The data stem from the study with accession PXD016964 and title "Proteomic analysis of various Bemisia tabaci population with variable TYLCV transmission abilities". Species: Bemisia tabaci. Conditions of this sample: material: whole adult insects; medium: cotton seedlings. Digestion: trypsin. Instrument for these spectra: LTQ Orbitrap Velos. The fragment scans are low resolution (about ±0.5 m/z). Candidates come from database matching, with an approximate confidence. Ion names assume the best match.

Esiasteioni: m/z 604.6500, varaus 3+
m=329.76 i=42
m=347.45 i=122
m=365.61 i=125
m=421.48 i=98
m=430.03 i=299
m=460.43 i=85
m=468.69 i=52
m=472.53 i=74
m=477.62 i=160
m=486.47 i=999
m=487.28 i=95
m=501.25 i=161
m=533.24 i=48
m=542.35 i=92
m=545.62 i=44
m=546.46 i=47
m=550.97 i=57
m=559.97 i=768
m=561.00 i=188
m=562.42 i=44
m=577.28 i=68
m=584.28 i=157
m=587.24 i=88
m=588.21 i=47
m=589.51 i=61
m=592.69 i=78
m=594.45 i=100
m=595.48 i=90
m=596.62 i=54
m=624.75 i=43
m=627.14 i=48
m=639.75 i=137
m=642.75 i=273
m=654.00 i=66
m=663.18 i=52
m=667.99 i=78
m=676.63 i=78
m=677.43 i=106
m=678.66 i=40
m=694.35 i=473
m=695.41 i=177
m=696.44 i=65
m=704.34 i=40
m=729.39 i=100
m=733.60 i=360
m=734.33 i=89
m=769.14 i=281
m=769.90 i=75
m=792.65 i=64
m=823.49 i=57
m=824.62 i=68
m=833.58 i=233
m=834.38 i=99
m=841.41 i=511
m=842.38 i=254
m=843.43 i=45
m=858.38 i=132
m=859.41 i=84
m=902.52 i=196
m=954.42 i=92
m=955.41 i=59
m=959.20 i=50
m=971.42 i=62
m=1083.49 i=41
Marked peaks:
m/z 486.47: b9(2+)
m/z 559.97: b10(2+)
m/z 841.41: y7
m/z 694.35: y6
m/z 733.60: b13(2+)
m/z 430.03: b8(2+)
m/z 769.14: b14(2+)
m/z 842.38: y7+i
m/z 833.58: b15(2+)
m/z 695.41: y6+i
m/z 858.38: b8
m/z 594.45: b11-18(2+)
m/z 729.39: b7
m/z 421.48: y7(2+) or b8-17(2+)
m/z 542.35: y9(2+)
m/z 954.42: y8
m/z 859.41: b8+i
m/z 971.42: b9
m/z 955.41: y8+i
m/z 823.49: y7-18
m/z 329.76: b6(2+)
m/z 1083.49: y9
Assignment: GRPSYPAELFSFIAEK
ID confidence: secure
Chemical formula: C85H126N20O24
Calculated monoisotopic mass: 1810.9254 Da
Mass error: +1.5 ppm
Share of listed intensity explained: 59%
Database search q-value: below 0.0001
Organism: Bemisia tabaci
Observed mass: 1810.928 Da